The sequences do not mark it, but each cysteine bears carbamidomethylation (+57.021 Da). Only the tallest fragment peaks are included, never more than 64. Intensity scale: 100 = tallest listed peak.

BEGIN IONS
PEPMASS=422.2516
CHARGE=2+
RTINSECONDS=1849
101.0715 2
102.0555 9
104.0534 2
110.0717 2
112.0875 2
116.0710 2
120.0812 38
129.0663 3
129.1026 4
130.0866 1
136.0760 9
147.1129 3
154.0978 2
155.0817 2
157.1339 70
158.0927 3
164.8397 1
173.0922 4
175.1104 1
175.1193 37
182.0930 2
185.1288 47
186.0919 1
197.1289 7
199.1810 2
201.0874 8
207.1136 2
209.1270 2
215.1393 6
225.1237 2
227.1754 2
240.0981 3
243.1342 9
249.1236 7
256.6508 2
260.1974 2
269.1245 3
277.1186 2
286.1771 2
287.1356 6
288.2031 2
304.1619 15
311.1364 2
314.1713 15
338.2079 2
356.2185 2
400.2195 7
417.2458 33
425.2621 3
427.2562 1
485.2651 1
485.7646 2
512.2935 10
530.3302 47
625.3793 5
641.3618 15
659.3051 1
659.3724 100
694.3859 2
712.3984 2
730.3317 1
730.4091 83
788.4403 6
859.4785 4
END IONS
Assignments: immonium E at 102.0555; immonium R-17 at 112.0875; a2 at 157.1339; y1-17 at 158.0927; internal AE-28 at 173.0922; y1 at 175.1193; b2 at 185.1288; internal LI-28 at 199.1810; internal AE at 201.0874; internal EL-28 at 215.1393; internal EL-18 at 225.1237; internal LI at 227.1754; internal EL at 243.1342; a3 at 286.1771; y2-17 at 287.1356; y2 at 304.1619; b3 at 314.1713; internal ELI-18 at 338.2079; internal ELI at 356.2185; y3-17 at 400.2195; y3 at 417.2458; b4 at 427.2562; y4 at 530.3302; y5-18 at 641.3618; y5 at 659.3724; y6-18 at 712.3984; y6 at 730.4091
Best hit: LAELIER (high, 98%)
Mods: none
Precursor error: +2.9 ppm
Explained intensity: 78%
Cleavages seen: 6 of 6
Further peaks fit a co-eluting peptide: FEQAYLSHIR [z=3] - b2 at 277.1186; y2 at 288.2031; y3 at 425.2621; y4 at 512.2935; y5 at 625.3793; y6 at 788.4403; y7 at 859.4785

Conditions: The sample under study is from Actinia fragacea. Sample details: extract: SDT buffer protein extract, trypsin digest. Proteins were subjected to digestion with trypsin. The fragmentation method was HCD, and the measurements were made on Q Exactive HF.